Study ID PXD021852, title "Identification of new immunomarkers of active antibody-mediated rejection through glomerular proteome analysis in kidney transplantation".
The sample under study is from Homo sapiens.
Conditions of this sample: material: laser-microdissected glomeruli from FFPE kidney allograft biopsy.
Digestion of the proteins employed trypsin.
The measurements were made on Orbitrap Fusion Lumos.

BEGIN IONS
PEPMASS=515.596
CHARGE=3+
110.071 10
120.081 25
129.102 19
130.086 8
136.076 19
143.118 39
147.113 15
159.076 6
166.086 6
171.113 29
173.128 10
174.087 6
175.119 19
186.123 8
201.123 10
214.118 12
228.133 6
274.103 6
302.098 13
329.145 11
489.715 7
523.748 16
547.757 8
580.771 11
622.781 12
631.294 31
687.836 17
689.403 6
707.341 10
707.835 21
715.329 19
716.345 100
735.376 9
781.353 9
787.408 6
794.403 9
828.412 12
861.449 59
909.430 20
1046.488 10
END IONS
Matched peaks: 716.345 is y12++, 143.118 is a2, 631.294 is y10++, 171.113 is b2, 707.835 is y12-NH3++, 909.430 is y7, 175.119 is y1, 136.076 is imm. Y, 687.836 is y11++, 523.748 is y8++, 622.781 is y10-NH3++, 580.771 is y9++, 707.341 is y12-H2O++, 110.071 is imm. H, 1046.488 is y8, 794.403 is y6
Shortlist: {"IGITNHDEYS[Formyl]LVR": 0.85}
Chemical formula: C67H105N19O23
Monoisotopic mass: 1543.7631 Da
Share of listed intensity explained: 56%
Cleavages seen: 8 of 12
Source protein: Talin-1 (TLN1, Q9Y490)
Taxon: Homo sapiens
Measured neutral mass: 1543.766 Da
Order taken from the database: E8-V12